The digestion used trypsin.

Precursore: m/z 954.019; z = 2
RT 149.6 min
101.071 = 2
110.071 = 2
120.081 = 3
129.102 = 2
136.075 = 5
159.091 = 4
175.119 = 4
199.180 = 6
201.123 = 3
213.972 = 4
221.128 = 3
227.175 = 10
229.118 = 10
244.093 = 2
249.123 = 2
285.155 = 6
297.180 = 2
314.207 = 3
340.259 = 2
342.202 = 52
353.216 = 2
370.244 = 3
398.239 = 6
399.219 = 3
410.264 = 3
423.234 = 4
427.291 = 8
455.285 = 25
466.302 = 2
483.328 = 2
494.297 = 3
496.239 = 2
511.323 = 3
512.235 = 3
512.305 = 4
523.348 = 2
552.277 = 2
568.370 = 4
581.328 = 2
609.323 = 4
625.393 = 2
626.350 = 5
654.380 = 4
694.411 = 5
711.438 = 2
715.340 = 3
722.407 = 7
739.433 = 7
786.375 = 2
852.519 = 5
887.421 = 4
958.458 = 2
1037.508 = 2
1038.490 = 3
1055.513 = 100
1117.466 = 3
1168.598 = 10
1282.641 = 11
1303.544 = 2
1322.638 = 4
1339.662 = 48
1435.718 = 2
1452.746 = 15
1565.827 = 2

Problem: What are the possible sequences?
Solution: IDILIGNIPATAYETFR (confident)

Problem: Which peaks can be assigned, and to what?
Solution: y9 (1055.51); b3 (342.20); y12 (1339.66); b4 (455.29); y13 (1452.75); y11 (1282.64); b2 (229.12); y10 (1168.60); IL internal (227.18); a4 (427.29); b7 (739.43); b7-NH3 (722.41); IGN internal (285.16); LIGN internal (398.24); IL-CO internal (199.18); immonium Y (136.08); b8 (852.52); b5 (568.37); y12-NH3 (1322.64); y3 (423.23); y7 (887.42); y1 (175.12); y9-NH3 (1038.49); TF-CO internal (221.13); immonium F (120.08); a3 (314.21); a2 (201.12); y5 (715.34); y6 (786.38); y8 (958.46); ILI internal (340.26); y14 (1565.83); y9-H2O (1037.51); y4 (552.28); a7 (711.44); b6 (625.39); TF internal (249.12); y13-NH3 (1435.72)

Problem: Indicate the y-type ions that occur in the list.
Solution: y1, y3, y4, y5, y6, y7, y8, y9, y10, y11, y12, y13 and y14.